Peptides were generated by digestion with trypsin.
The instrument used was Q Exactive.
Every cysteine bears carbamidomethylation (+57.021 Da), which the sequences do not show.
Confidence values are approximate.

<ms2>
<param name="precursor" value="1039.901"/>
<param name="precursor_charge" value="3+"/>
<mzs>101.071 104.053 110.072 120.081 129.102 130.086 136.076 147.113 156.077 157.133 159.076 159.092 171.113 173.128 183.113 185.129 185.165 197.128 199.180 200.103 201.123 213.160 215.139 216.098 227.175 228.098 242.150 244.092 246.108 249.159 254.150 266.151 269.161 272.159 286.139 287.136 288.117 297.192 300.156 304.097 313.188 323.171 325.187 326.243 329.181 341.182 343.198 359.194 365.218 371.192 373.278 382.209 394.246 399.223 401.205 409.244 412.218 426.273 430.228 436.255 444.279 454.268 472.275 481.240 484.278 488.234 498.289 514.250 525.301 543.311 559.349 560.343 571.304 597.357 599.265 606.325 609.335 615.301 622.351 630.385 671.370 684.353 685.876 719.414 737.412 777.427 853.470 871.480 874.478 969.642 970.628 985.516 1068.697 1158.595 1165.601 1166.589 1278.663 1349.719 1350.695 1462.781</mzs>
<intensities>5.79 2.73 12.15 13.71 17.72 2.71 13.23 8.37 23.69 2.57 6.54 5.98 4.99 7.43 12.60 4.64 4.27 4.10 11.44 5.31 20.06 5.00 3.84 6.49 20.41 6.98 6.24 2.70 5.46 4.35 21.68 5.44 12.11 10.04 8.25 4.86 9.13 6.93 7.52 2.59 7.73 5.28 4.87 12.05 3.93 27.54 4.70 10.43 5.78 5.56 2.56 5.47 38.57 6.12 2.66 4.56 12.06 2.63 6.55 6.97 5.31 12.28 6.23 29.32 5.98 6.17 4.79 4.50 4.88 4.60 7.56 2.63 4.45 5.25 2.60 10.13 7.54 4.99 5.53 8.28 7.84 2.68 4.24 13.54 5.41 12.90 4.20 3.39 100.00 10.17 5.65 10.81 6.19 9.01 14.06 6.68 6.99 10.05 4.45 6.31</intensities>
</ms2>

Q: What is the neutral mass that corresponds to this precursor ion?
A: Taking the proton mass 1.00728 off the m/z and then multiplying by 3 gives 3116.681 Da.

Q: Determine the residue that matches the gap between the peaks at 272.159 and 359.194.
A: Delta = 87.035; match: serine (S) (residue mass 87.032).

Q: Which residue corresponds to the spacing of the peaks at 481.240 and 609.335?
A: A residue mass of 128.095, that of lysine (K), matches the observed gap of 128.095.

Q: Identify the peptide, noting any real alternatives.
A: LSASLAQSLTADIVDAVLAIYQPPAKPDLH [almost certain]

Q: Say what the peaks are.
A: y8 (874.478), internal PPAK (394.246), y4 (481.240), b4-H2O (341.182), y1 (156.077), b3-H2O (254.150), b2 (201.123), y10 (1165.601), imm. Y (136.076), y7 (777.427), b2-H2O (183.113), b5-H2O (454.268), imm. H (110.072), y2 (269.161), internal AKPD (412.218), y9-NH3 (985.516), b4 (359.194), internal PPAKPD (606.325), y12 (1349.719), b3 (272.159), internal TAD (288.117), b12 (1158.595), internal VDA (286.139), b7 (671.370), internal LAQ (313.188), y5 (609.335), internal ADI (300.156), a2 (173.128), y11 (1278.663), internal SAS-H2O (228.098), internal PAK (297.192), internal QSLT (430.228), internal SA (159.076), internal QS (216.098), y13 (1462.781), b5 (472.275), internal ADIV (399.223), imm. Q (101.071), internal PAKPDL (622.351), internal SAS (246.108), internal PPA (266.151), a5 (444.279), internal AQ (200.103), internal QPP (323.171), internal IV (213.160), internal AV (171.113), b6-H2O (525.301), internal AQS (287.136), internal ASLA (343.198), internal LA (185.129), b6 (543.311), internal IV-CO (185.165), b9-H2O (853.470), internal LT-H2O (197.128), internal QSL (329.181), internal LT (215.139), b9 (871.480), internal LTAD (401.205), internal LA-CO (157.133)

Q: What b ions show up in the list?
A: b2, b3, b4, b5, b6, b7, b9 and b12.

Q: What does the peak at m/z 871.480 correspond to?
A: The peak at m/z 871.480 comes from b9, that is, the first 9 residues (LSASLAQSL), charge 1+.

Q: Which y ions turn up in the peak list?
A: y1, y2, y4, y5, y7, y8, y10, y11, y12 and y13.